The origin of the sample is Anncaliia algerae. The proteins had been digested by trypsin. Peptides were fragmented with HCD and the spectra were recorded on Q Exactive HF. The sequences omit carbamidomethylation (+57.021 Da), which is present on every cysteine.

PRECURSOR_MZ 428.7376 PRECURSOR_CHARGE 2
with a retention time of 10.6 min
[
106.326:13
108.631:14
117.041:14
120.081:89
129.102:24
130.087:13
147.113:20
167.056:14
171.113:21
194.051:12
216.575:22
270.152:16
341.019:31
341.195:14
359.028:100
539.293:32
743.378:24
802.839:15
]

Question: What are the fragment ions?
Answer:
  120.081 imm(F)
  129.102 y1-H2O
  130.087 y1-NH3
  147.113 y1
  171.113 b2
  270.152 y5++
  341.195 y3
  539.293 y5
  743.378 y7

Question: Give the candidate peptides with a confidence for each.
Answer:
1. IGFPTHGK, 0.99

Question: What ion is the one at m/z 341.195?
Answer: What appears at m/z 341.195 is y3, namely the last 3 residues (HGK), charge 1+.